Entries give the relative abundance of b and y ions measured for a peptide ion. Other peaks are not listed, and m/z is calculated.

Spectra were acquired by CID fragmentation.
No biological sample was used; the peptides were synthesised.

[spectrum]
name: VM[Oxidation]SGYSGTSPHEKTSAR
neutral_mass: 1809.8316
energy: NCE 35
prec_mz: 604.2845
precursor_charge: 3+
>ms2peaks
175.119; 1 <y1>
246.156; 1 <y2>
247.111; 5 <b2>
281.669; 1 <y5++>
333.188; 1 <y3>
334.143; 1 <b3>
346.190; 1 <y6++>
391.165; 1 <b4>
414.720; 1 <y7++>
434.236; 1 <y4>
463.246; 2 <y8++>
506.762; 1 <y9++>
554.228; 2 <b5>
557.286; 1 <y10++>
562.331; 1 <y5>
585.797; 4 <y11++>
625.261; 1 <b12++>
629.313; 8 <y12++>
641.260; 1 <b6>
691.373; 1 <y6>
698.281; 1 <b7>
710.844; 6 <y13++>
739.355; 14 <y14++>
739.833; 14 <b14++>
782.871; 100 <y15++>
783.349; 100 <b15++>
799.329; 1 <b8>
818.867; 1 <b16++>
828.432; 1 <y7>
856.389; 6 <y16++>
886.361; 1 <b9>
925.485; 1 <y8>
983.414; 1 <b10>
1012.517; 1 <y9>
1113.565; 1 <y10>
1120.473; 1 <b11>
1170.586; 1 <y11>
1249.515; 1 <b12>
1257.618; 1 <y12>

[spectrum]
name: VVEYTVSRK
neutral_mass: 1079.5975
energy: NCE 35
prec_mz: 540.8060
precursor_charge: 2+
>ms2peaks
199.144; 30 <b2>
245.161; 1 <y4++>
295.685; 1 <y5++>
303.214; 4 <y2>
328.187; 20 <b3>
377.216; 12 <y6++>
390.246; 23 <y3>
441.738; 89 <y7++>
467.753; 2 <b8++>
489.314; 31 <y4>
491.250; 61 <b4>
491.272; 61 <y8++>
590.362; 65 <y5>
592.298; 6 <b5>
691.366; 1 <b6>
753.425; 82 <y6>
778.398; 1 <b7>
882.468; 100 <y7>
934.499; 12 <b8>
981.536; 4 <y8>

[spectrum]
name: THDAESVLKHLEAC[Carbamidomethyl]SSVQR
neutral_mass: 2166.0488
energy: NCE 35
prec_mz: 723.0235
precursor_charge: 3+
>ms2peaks
213.093; 1 <b4++>
239.114; 11 <b2>
245.143; 1 <y4++>
303.178; 3 <y2>
321.130; 1 <b6++>
354.141; 6 <b3>
402.246; 2 <y3>
404.193; 1 <y7++>
425.178; 3 <b4>
427.206; 2 <b8++>
468.714; 2 <y8++>
489.278; 5 <y4>
491.254; 2 <b9++>
525.256; 4 <y9++>
554.221; 7 <b5>
576.310; 13 <y5>
593.785; 21 <y10++>
616.325; 20 <b11++>
641.253; 8 <b6>
657.833; 9 <y11++>
680.846; 15 <b12++>
714.375; 85 <y12++>
736.341; 7 <y6>
740.321; 5 <b7>
763.909; 7 <y13++>
796.380; 6 <b14++>
807.378; 27 <y7>
807.425; 27 <y14++>
853.405; 11 <b8>
871.946; 12 <y15++>
883.412; 2 <b16++>
907.465; 24 <y16++>
936.420; 21 <y8>
964.978; 100 <y17++>
981.500; 7 <b9>
996.976; 6 <b18++>
1033.508; 1 <y18++>
1049.504; 17 <y9>
1118.559; 2 <b10>
1186.563; 13 <y10>
1231.643; 1 <b11>
1314.658; 2 <y11>
1360.686; 1 <b12>
1431.723; 1 <b13>

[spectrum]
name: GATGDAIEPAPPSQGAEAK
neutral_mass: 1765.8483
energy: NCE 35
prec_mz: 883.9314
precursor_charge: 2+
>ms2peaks
287.135; 1 <b4>
347.193; 1 <y3>
402.162; 2 <b5>
418.230; 1 <y4>
442.727; 1 <y9++>
473.199; 3 <b6>
475.251; 3 <y5>
478.246; 1 <y10++>
586.283; 10 <b7>
591.293; 1 <y12++>
603.310; 2 <y6>
647.836; 1 <y13++>
683.354; 1 <y14++>
690.342; 3 <y7>
715.326; 23 <b8>
740.868; 1 <y15++>
769.378; 2 <y16++>
787.394; 4 <y8>
812.378; 1 <b9>
819.902; 3 <y17++>
855.421; 1 <y18++>
883.416; 1 <b10>
884.447; 1 <y9>
955.484; 3 <y10>
980.468; 1 <b11>
1052.537; 100 <y11>
1077.521; 1 <b12>
1164.553; 4 <b13>
1181.580; 43 <y12>
1292.612; 3 <b14>
1294.664; 8 <y13>
1349.633; 1 <b15>
1365.701; 2 <y14>
1420.670; 1 <b16>
1480.728; 1 <y15>
1537.749; 1 <y16>
1549.713; 2 <b17>
1620.750; 2 <b18>
1638.797; 1 <y17>

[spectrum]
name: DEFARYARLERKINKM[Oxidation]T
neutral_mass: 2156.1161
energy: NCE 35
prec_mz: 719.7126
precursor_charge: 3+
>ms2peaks
245.077; 4 <b2>
255.123; 1 <y4++>
267.101; 4 <y2>
310.145; 1 <b5++>
392.145; 3 <b3>
395.196; 4 <y3>
427.196; 1 <b7++>
463.182; 1 <b4>
509.239; 5 <y4>
518.284; 1 <y8++>
561.788; 8 <b9++>
619.283; 20 <b5>
622.323; 9 <y5>
626.309; 45 <b10++>
652.877; 100 <y10++>
704.360; 11 <b11++>
750.418; 10 <y6>
768.408; 14 <b12++>
769.927; 9 <y12++>
782.347; 4 <b6>
824.950; 14 <b13++>
853.384; 7 <b7>
881.971; 28 <b14++>
883.496; 8 <y14++>
906.519; 17 <y7>
946.018; 22 <b15++>
1009.485; 2 <b8>
1019.536; 2 <b16++>
1021.552; 1 <y16++>
1035.562; 2 <y8>
1122.569; 1 <b9>
1148.646; 7 <y9>
1251.612; 2 <b10>
1304.747; 1 <y10>

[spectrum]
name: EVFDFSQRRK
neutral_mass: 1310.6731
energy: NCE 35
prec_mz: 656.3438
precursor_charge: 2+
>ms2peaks
229.118; 2 <b2>
303.214; 3 <y2>
337.706; 1 <y5++>
376.187; 1 <b3>
411.241; 81 <y6++>
459.315; 1 <y3>
468.754; 4 <y7++>
491.214; 6 <b4>
542.288; 3 <y8++>
583.291; 100 <b9++>
587.374; 1 <y4>
638.282; 61 <b5>
674.406; 1 <y5>
725.314; 1 <b6>
821.474; 3 <y6>
853.373; 1 <b7>
936.501; 1 <y7>
1009.474; 4 <b8>
1083.569; 1 <y8>
1165.575; 1 <b9>
1182.638; 1 <y9>

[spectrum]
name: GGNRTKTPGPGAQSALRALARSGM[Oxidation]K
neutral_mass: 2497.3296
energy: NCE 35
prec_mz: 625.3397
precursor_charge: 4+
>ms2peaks
193.101; 1 <b4++>
205.450; 1 <b6+++>
229.093; 1 <b3>
239.133; 1 <b7+++>
260.146; 2 <y7+++>
271.484; 1 <b8+++>
294.148; 1 <y2>
307.672; 1 <b6++>
333.174; 1 <y6++>
351.170; 1 <y3>
358.196; 13 <b7++>
365.528; 1 <b12+++>
385.194; 6 <b4>
389.716; 2 <y7++>
397.233; 5 <y11+++>
406.722; 3 <b8++>
408.214; 2 <b13+++>
425.234; 2 <y8++>
426.243; 5 <y12+++>
435.233; 6 <b9++>
437.225; 2 <b14+++>
438.202; 4 <y4>
483.759; 6 <b10++>
486.242; 4 <b5>
492.609; 2 <y14+++>
498.599; 4 <b16+++>
503.285; 6 <y9++>
511.616; 4 <y15+++>
512.270; 5 <b11++>
547.789; 7 <b12++>
559.827; 8 <y10++>
562.974; 17 <y17+++>
574.312; 34 <b18+++>
594.303; 7 <y5>
595.325; 100 <y18+++>
595.345; 100 <y11++>
611.818; 14 <b13++>
612.006; 14 <b19+++>
614.337; 47 <b6>
638.861; 4 <y12++>
655.334; 5 <b14++>
665.340; 5 <y6>
687.719; 9 <b21+++>
690.853; 12 <b15++>
702.891; 17 <y13++>
705.388; 6 <y21+++>
715.385; 26 <b7>
716.730; 13 <b22+++>
735.737; 12 <b23+++>
738.409; 16 <y14++>
747.395; 11 <b16++>
757.422; 10 <y22+++>
766.920; 19 <y15++>
778.424; 5 <y7>
784.749; 14 <b24+++>
795.436; 6 <y23+++>
812.437; 16 <b8>
814.443; 11 <y24+++>
815.446; 55 <y16++>
825.445; 5 <b17++>
843.957; 16 <y17++>
849.461; 5 <y8>
860.964; 20 <b18++>
869.459; 12 <b9>
892.483; 34 <y18++>
917.506; 1 <b19++>
943.007; 4 <y19++>
966.512; 2 <b10>
1005.562; 5 <y9>
1023.533; 2 <b11>
1057.579; 1 <y21++>
1074.591; 1 <b22++>
1094.570; 1 <b12>
1118.646; 1 <y10>
1176.619; 1 <b24++>

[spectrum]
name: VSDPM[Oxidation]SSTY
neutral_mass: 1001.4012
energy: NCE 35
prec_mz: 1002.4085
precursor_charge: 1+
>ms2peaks
399.187; 1 <b4>
457.193; 1 <y4>
546.223; 13 <b5>
604.228; 2 <y5>
633.255; 21 <b6>
701.281; 99 <y6>
720.287; 66 <b7>
816.308; 30 <y7>
821.335; 100 <b8>
903.340; 2 <y8>

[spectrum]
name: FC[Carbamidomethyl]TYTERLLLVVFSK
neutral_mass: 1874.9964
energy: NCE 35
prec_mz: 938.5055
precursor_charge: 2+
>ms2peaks
308.106; 2 <b2>
381.213; 35 <y3>
403.263; 1 <y7++>
409.154; 3 <b3>
479.708; 1 <b7++>
480.282; 43 <y4>
536.250; 4 <b8++>
572.217; 2 <b4>
579.350; 25 <y5>
592.792; 8 <b9++>
602.377; 3 <y10++>
649.334; 20 <b10++>
673.265; 3 <b5>
692.434; 23 <y6>
698.868; 20 <b11++>
734.432; 7 <y12++>
748.403; 6 <b12++>
784.956; 12 <y13++>
802.308; 20 <b6>
805.518; 13 <y7>
821.937; 2 <b13++>
864.971; 8 <y14++>
865.453; 10 <b14++>
918.602; 11 <y8>
958.409; 12 <b7>
1071.493; 13 <b8>
1074.703; 15 <y9>
1184.577; 44 <b9>
1203.746; 7 <y10>
1297.661; 42 <b10>
1304.794; 8 <y11>
1396.729; 100 <b11>
1467.857; 9 <y12>
1495.798; 75 <b12>
1568.905; 5 <y13>
1642.866; 32 <b13>
1728.935; 2 <y14>
1729.898; 10 <b14>